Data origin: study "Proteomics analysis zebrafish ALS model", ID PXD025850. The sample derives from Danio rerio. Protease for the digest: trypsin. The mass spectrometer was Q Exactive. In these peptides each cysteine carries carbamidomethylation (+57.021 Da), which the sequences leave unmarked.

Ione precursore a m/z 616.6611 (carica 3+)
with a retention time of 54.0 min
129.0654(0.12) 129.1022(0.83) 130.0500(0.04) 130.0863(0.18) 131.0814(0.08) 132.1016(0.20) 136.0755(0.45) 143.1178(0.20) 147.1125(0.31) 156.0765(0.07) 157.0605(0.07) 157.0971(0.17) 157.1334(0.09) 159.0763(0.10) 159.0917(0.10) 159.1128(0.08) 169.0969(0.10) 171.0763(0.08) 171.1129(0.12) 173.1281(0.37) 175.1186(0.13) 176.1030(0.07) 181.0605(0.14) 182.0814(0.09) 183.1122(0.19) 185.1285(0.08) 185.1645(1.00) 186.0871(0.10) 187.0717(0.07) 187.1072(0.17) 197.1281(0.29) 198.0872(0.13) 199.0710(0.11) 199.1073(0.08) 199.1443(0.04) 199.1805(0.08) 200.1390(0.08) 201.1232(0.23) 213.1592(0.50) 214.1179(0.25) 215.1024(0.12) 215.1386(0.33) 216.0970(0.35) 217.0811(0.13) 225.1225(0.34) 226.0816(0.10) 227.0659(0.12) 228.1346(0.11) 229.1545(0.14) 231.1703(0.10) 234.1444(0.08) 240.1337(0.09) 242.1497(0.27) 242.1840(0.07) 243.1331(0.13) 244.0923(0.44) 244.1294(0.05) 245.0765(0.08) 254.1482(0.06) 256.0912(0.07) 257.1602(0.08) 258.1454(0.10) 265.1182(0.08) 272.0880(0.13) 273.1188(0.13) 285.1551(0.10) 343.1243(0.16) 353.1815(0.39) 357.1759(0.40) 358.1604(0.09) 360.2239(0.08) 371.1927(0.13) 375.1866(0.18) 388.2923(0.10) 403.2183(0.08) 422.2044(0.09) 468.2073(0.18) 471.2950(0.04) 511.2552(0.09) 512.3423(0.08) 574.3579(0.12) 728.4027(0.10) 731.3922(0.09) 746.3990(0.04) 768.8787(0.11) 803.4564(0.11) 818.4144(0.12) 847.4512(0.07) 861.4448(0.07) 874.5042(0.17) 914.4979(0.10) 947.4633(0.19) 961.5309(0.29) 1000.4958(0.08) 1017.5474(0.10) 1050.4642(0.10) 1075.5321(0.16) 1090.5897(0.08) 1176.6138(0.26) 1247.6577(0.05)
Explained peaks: 147.1125 y1, 388.2923 y3, 574.3579 y5, 803.4564 y7, 874.5042 y8, 961.5309 y9, 1176.6138 y11, 1247.6577 y12, 768.8787 y15++, 818.4144 y16++, 213.1592 b2, 129.1022 y1-H2O, 130.0863 y1-NH3, 185.1645 a2
Call: VLVDSSASQSATQGELKK
Conf.: almost certain
Mods: none
Error: -1.2 ppm
Cleavages seen: 10 of 17
Protein match: Cleavage and polyadenylation specificity factor subunit 1 (cpsf1, A0A0R4IC37)
Residues: 825-842
Measured neutral mass: 1846.961 Da
Probable second peptide in the scan: GVGASEEEIAAAK [z=2] - 157.0971 b2, 214.1179 b3, 285.1551 b4, 360.2239 y4, 731.3922 y7, 947.4633 y9, 1075.5321 y11